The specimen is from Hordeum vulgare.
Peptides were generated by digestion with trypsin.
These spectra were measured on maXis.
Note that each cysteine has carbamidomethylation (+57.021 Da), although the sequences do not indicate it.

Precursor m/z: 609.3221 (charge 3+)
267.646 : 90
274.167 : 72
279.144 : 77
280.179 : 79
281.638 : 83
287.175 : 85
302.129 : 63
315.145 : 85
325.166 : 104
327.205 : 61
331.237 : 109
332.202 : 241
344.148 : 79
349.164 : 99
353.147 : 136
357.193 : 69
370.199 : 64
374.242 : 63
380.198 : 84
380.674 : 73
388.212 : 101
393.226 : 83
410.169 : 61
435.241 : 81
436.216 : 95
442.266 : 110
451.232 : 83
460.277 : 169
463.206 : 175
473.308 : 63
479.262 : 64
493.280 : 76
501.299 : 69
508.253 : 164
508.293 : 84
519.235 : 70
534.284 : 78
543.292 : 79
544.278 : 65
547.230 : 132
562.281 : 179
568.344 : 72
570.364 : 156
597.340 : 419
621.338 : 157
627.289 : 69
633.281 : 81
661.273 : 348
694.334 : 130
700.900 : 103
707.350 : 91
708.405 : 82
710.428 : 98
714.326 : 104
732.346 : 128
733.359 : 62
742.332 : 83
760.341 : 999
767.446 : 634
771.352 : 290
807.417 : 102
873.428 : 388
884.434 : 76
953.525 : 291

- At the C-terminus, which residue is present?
  Lysine, i.e. K.

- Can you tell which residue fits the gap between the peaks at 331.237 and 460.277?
  A residue mass of 129.043, that of glutamate (E), matches the observed gap of 129.040.

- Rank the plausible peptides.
  * (-17.03)-QSPGGHNVIWGLHEAIK (0.99)

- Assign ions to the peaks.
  {"b(8)": 760.341, "y(7)": 767.446, "y(5)": 597.340, "b(9)": 873.428, "b(7)": 661.273, "y(8)": 953.525, "internal-PGGHNV": 562.281, "internal-PGGHN": 463.206, "y(4)": 460.277, "b(4)": 353.147, "b(6)": 547.230, "a(8)": 732.346, "y(4)-18": 442.266, "y(3)": 331.237, "internal-PGGH": 349.164, "y(6)": 710.428, "internal-LHE": 380.198, "internal-LHEA": 451.232, "b(8)-18": 742.332, "a(7)": 633.281, "b(8)^2+": 380.674, "a(6)": 519.235, "internal-IWG": 357.193, "internal-NVI": 327.205, "b(5)": 410.169}